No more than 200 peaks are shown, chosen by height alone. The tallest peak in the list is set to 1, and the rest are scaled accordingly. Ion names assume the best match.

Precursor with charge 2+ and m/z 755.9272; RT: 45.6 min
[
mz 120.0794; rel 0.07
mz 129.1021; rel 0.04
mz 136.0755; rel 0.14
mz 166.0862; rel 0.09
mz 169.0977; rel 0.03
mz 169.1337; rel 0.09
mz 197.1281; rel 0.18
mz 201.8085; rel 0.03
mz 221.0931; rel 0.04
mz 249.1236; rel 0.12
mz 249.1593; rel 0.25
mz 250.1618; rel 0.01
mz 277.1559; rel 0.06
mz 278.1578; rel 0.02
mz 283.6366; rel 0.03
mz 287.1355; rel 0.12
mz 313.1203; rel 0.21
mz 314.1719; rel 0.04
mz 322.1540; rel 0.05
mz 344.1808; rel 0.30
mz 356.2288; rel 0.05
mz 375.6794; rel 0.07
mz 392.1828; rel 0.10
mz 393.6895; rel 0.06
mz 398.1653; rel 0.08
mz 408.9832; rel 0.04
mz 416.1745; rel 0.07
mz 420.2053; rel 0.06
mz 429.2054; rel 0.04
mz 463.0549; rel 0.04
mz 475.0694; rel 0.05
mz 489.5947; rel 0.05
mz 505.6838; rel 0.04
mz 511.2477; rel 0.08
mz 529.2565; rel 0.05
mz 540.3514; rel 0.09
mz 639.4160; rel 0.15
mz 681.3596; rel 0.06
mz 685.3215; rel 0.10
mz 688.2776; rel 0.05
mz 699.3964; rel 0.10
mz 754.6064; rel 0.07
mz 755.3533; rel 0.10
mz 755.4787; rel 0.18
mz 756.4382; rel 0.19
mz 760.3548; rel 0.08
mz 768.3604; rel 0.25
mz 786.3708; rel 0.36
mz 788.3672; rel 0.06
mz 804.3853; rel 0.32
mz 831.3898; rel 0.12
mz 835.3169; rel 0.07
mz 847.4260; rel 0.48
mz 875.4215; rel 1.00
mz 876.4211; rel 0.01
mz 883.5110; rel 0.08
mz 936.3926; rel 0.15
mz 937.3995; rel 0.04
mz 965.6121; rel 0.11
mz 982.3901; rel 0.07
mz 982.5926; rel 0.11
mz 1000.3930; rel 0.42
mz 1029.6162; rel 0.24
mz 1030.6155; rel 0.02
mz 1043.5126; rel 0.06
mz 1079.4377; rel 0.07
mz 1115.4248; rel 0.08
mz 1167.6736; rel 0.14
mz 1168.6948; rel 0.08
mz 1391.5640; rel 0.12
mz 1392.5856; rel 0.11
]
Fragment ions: y3 +PVE at 344.1808; y6 +KQV at 699.3964; y8 +AI at 883.5110; y9 +V at 982.5926; b4 at 416.1745; b5 +I at 529.2565; b11 at 1167.6736; b4-18 at 398.1653; b5-18 at 511.2477; b7-18 at 681.3596
Rank 1: ETGQIVAIKQVPVE (probable)
PTMs: none
Chemical formula: C67H115N17O22
Error: -0.3 ppm
Matched intensity: 13%
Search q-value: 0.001
Precursor neutral mass: 1509.840 Da
Order not shown by the fragments: E1-Q4, A7-I8, K9-V11, P12-E14

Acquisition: Sample origin: Homo sapiens. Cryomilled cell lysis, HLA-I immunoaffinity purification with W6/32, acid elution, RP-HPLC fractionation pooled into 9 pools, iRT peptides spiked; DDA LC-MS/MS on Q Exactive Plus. Experimental condition: strain: C1R.B*07:02; material: B-lymphoblastoid cells; genotype: transfected with HLA-B*07:02; treatment: uninfected; extract: HLA class I peptides immunopurified with W6/32 antibody; fraction: pool 5. The spectra come from peptides that were not subjected to protease digestion.